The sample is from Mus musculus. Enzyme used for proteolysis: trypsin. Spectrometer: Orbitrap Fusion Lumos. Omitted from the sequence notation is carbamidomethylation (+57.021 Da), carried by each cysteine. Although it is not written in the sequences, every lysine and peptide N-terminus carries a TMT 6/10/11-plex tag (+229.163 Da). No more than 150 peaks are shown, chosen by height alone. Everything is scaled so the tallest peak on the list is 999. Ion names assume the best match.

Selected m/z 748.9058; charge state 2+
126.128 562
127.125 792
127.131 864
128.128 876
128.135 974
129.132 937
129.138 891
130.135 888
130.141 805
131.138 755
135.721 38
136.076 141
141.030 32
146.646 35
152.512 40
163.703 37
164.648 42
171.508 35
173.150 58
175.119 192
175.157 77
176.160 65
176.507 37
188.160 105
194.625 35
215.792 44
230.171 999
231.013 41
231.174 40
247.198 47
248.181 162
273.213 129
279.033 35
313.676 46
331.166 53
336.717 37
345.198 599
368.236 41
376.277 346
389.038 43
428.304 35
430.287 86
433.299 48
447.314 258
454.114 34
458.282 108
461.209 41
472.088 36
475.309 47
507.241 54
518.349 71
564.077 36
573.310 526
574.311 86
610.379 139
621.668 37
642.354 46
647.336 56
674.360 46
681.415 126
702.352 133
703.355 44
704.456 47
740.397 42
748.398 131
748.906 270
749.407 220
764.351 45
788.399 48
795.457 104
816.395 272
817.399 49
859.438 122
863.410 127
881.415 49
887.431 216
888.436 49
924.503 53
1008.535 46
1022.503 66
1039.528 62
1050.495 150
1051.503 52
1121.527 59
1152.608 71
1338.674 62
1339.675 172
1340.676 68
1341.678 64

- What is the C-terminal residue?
  Lysine (K)

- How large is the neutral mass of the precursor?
  By the relation M = (m/z − 1.00728) × 2, M is 1495.797 Da.

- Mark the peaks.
  y1 +K	376.277
y2 +A	447.314
y3 +Y	610.379
y4 +A	681.415
y5 +N	795.457
y6 +E	924.503
y7 +D	1039.528
y8 +I	1152.608
b1 +D	345.198
b2 +I	458.282
b3 +D	573.310
b4 +E	702.352
b5 +N	816.395
b6 +A	887.431
b7 +Y	1050.495
b8 +A	1121.527
y7-NH3	1022.503
a2	430.287
a4	674.360
a5	788.399
a6	859.438
precursor-NH3^2+	740.397
precursor^2+	748.906
immonium Y	136.076
intact tag	230.171
reporter ion	126.128
reporter ion	127.125
reporter ion	127.131
reporter ion	128.128
reporter ion	128.135
reporter ion	129.132
reporter ion	129.138
reporter ion	130.135
reporter ion	130.141
reporter ion	131.138
intact tag M+1	231.174
b3 M+1	574.311
b4 M+1	703.355
precursor^2+ M+1	749.407
b5 M+1	817.399
b6 M+1	888.436
b7 M+1	1051.503

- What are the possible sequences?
  DIDENAYAK (99%)

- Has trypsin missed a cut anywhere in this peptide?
  Zero missed sites.